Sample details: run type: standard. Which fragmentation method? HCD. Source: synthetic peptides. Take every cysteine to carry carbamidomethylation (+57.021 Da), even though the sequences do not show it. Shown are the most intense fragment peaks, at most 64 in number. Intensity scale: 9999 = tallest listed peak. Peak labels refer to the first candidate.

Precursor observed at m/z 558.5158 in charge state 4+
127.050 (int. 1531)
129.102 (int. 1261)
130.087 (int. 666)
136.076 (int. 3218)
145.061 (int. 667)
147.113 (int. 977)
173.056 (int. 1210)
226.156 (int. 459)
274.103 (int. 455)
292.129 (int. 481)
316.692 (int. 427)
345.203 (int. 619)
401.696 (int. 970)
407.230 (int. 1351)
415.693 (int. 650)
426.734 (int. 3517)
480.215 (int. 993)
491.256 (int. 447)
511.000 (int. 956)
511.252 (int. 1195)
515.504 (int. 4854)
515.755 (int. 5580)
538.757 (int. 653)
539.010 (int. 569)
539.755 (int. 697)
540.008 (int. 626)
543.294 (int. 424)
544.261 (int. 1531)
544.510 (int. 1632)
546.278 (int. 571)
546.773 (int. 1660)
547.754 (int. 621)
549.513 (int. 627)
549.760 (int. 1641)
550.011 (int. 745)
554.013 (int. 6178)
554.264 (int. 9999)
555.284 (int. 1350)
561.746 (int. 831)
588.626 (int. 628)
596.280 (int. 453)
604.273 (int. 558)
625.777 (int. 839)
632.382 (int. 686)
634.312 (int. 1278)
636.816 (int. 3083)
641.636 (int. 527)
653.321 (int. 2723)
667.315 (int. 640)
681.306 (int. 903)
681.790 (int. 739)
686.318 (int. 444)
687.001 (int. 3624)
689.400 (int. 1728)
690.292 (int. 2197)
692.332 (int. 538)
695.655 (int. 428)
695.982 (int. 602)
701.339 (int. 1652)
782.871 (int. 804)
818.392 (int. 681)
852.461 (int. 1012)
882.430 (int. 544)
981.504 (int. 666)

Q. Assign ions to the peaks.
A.
* 147.11 = y1
* 407.23 = y3
* 632.38 = y5
* 316.69 = y5^2+
* 689.40 = y6
* 345.20 = y6^2+
* 852.46 = y7
* 426.73 = y7^2+
* 981.50 = y8
* 491.26 = y8^2+
* 555.28 = y9^2+
* 636.82 = y10^2+
* 701.34 = y11^2+
* 782.87 = y12^2+
* 818.39 = y13^2+
* 882.43 = y14^2+
* 588.63 = y14^3+
* 634.31 = y15^3+
* 653.32 = y16^3+
* 687.00 = y17^3+
* 515.50 = y17^4+
* 544.26 = y18^4+
* 173.06 = b2
* 274.10 = b3
* 596.28 = b6
* 667.32 = b7
* 415.69 = b8^2+
* 480.22 = b9^2+
* 561.75 = b10^2+
* 625.78 = b11^2+
* 690.29 = b12^2+
* 695.66 = b18^3+
* 129.10 = y1-H2O
* 130.09 = y1-NH3
* 546.28 = y9-H2O^2+
* 546.77 = y9-NH3^2+
* 692.33 = y11-H2O^2+
* 681.79 = b12-NH3^2+
* 145.06 = a2
* 554.01 = parent-H2O^4+
* 554.26 = parent-NH3^4+
* 226.16 = int(PK)
* 292.13 = int(YQ)
* 136.08 = Y immonium
* 515.76 = y17^4+ 13C
* 544.51 = y18^4+ 13C

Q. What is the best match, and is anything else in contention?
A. GDTGHKAYEYQEYGPKPYK, probability 0.99